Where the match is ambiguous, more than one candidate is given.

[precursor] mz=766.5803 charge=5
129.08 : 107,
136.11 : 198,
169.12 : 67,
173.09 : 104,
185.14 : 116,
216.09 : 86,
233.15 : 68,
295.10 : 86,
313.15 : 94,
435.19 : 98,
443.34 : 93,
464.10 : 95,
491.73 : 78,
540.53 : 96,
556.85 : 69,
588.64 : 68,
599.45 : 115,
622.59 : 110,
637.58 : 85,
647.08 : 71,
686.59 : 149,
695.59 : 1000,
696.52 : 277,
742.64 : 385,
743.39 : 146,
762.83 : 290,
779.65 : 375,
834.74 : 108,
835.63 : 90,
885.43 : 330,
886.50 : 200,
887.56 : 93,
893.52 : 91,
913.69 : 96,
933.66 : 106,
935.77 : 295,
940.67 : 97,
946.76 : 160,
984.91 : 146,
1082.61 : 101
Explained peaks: 1082.61 [y(10)] | 647.08 [y(12)^2 +PL] | 695.59 [y(13)^2 +P] | 779.65 [y(15)^2 +PA] | 435.19 [b(3) +RYD] | 216.09 [y(2)-H2O] | 885.43 [b(8)-H3PO4] | 443.34 [b(8)-H3PO4^2] | 491.73 [b(9)-H3PO4^2] | 588.64 [b(11)-H3PO4^2] | 742.64 [b(14)-H3PO4^2] | 129.08 [a(1) or y(1)-H2O] | 136.11 [imm(Y)] | 886.50 [b(8)-H3PO4+i]
Candidate: RYDPAQAT(ph)PPPPPLPSQYSQPAPPLSSSSLHIHSK [0.70] or RYDPAQATPPPPPLPSQYS(ph)QPAPPLSSSSLHIHSK [0.05]

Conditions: Source organism: Mus musculus. Recorded for this sample: strain: TX1072 female embryonic stem cell line or derived clone; material: embryonic stem cell nuclear extract; extract: anti-FLAG immunoprecipitation, on-bead digest. The protein sample was treated with trypsin for digestion. Instrument: Orbitrap Fusion (fragmentation by HCD). Fragment m/z values are accurate only to about 0.5.